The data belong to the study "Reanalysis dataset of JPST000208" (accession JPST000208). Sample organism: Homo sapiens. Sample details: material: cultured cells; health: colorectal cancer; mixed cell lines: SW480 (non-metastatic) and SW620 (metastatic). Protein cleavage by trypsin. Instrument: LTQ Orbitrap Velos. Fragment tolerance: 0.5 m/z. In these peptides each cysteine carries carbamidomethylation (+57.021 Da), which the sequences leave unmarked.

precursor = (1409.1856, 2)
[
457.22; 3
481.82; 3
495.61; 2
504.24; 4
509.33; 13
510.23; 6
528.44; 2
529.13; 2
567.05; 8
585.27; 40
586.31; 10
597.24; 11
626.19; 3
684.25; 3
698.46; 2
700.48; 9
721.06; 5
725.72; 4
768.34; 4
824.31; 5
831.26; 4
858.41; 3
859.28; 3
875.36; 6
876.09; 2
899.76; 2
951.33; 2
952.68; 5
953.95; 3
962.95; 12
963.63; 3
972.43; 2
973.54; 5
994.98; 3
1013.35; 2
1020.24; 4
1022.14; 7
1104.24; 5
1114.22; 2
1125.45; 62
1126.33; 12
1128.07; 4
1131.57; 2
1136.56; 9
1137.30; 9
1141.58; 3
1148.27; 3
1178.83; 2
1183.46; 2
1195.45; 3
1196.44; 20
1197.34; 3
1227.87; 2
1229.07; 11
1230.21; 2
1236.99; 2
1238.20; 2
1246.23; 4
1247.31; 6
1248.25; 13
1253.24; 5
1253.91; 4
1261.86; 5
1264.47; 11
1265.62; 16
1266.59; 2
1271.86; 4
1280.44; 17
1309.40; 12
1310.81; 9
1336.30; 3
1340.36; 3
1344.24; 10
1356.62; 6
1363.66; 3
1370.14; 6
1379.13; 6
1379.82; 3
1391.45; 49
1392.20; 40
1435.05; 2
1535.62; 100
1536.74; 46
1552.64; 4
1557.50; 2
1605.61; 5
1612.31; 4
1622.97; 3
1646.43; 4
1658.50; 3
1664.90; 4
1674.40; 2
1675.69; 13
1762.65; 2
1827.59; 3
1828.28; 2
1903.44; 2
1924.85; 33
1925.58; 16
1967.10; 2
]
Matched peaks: 457.22 y4; 585.27 y5; 700.48 y6; 1125.45 y10; 1196.44 y11; 1309.40 y12; 1535.62 y14; 768.34 y14^2; 1924.85 y17; 962.95 y17^2; 1137.30 y20^2; 1280.44 y23^2; 875.36 b8-H2O; 876.09 b8-NH3; 972.43 b9-H2O; 1136.56 b10-NH3; 1264.47 b11-H2O; 1265.62 b11-NH3; 1675.69 b15-NH3; 586.31 y5 iso1; 1126.33 y10 iso1; 1197.34 y11 iso1; 1266.59 b11-NH3 iso1; 1536.74 y14 iso1
Putative peptide: QESTVSFNPYEPELAPWAADKGPQR (0.99)
Error: +5.7 ppm | Share of listed intensity explained: 53% | Bond coverage: 10 of 24 | Source protein: Tyrosine-protein kinase SYK (SYK, P43405) | Location: 314-338 | Precursor neutral mass: 2816.357 Da